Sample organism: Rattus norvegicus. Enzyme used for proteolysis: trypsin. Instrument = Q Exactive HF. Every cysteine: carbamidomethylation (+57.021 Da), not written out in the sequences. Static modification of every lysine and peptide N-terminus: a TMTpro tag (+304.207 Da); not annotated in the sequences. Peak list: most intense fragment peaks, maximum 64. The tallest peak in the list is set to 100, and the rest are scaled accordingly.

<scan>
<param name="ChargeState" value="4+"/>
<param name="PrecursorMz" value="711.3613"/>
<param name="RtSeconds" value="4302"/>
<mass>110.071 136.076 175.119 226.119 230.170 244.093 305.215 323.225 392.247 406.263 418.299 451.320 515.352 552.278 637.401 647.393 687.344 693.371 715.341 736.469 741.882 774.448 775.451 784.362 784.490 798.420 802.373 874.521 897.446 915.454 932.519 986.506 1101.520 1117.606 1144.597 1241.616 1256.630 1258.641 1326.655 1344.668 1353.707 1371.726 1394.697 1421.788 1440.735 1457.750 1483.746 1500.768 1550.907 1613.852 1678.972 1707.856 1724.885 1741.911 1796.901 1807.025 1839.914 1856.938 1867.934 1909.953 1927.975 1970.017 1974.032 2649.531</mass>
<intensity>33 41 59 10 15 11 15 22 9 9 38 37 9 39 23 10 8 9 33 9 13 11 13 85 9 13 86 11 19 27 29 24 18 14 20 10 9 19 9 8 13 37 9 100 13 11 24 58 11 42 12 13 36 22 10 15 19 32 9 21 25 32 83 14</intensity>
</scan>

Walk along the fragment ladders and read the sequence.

Precursor record: m/z 711.3613 | charge 4+ | neutral mass 2841.416 Da.

Start at 19.018 (water plus a proton) and follow the y series from the C-terminus:
y1 175.119: +156.101 = R
y ion 932.519: +757.400 = residues not identified by this step
y ion 1144.597: +212.078 = a gap that may be D + P (this step gives no order)
y ion 1258.641: +114.044 = N
y ion 1371.726: +113.085 = L/I
y ion 1500.768: +129.042 = E
y ion 1613.852: +113.084 = L/I
y ion 1741.911: +128.059 = Q
y ion 1856.938: +115.027 = D
y ion 1927.975: +71.037 = A
The whole peptide (MH+) lies 914.45 above the last y ion, matching residues not identified by this step

b series read N-terminus first; origin at a proton (1.007):
b1 392.247: +391.240 = S with the terminal +304.21
b2 552.278: +160.031 = C(+57.02)
b3 715.341: +163.063 = Y
b4 802.373: +87.032 = S
b5 915.454: +113.081 = L/I
b ion 1101.520: +186.066 = a gap that may be W, or A + D, or E + G (this step gives no order)

So far the sequence reads SCYSLADQLELN[212.078][757.400]R, with masses in place of the unread parts. I and L are not distinguished.

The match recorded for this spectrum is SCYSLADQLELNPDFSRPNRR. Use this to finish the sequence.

PD weighs 212.080, for the gap of 212.078.
FSRPNR weighs 757.398, for the gap of 757.400.
Peptide mass: 2841.415 Da (calculated).

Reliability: secure, 99%
Ions assigned: imm Y at 136.076; y1 at 175.119; int(DQ) at 244.093; tag ion at 305.215; b1 at 392.247; b2 at 552.278; a3 at 687.344; b3 at 715.341; y12-H2O^2+ at 741.882; b4-H2O at 784.362; y13-H2O^2+ at 798.420; b4 at 802.373; b5-H2O at 897.446; b5 at 915.454; y7 at 932.519; b7 at 1101.520; y9 at 1144.597; y10-NH3 at 1241.616; y10 at 1258.641; y11-H2O at 1353.707; y11 at 1371.726; y12-NH3 at 1483.746; y12 at 1500.768; y13 at 1613.852; y14-NH3 at 1724.885; y14 at 1741.911; y15-NH3 at 1839.914; y15 at 1856.938; y16-H2O at 1909.953; y16 at 1927.975